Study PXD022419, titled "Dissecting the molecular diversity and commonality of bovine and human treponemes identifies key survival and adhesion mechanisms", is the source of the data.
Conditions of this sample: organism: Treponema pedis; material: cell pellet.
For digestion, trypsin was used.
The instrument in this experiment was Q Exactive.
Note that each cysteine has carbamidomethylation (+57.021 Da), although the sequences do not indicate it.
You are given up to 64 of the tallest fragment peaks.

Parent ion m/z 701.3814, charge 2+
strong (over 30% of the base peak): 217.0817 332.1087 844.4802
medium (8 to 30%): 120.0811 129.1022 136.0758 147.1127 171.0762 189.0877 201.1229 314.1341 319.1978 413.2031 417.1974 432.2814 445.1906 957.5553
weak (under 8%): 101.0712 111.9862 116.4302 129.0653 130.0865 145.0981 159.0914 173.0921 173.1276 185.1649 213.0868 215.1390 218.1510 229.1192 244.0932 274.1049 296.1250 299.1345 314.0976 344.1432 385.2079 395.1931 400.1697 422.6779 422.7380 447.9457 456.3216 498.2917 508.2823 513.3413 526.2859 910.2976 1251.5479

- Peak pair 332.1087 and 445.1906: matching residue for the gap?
  Observed 113.0819, residue mass 113.0841, matched to leucine or isoleucine (L/I).

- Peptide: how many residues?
  13 residues long.

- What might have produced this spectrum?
  TDDILPDTVITAK
Estimated probability: 0.99

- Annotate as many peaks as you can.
  y1-18 129.1022
y1-17 130.0865
int. TA-28 145.0981
y1 147.1127
int. TA 173.0921
a2 189.0877
y2-17 201.1229
int. PD 213.0868
int. IT 215.1390
b2 217.0817
y2 218.1510
int. DI 229.1192
int. PDT-18 296.1250
b3-18 314.0976
int. PDT 314.1341
y3 319.1978
b3 332.1087
int. DDI 344.1432
int. PDTV 413.2031
a4 417.1974
y8(2+) 422.7380
y4 432.2814
b4 445.1906
y5-18 513.3413
int. PDTVI 526.2859
y8 844.4802
y9 957.5553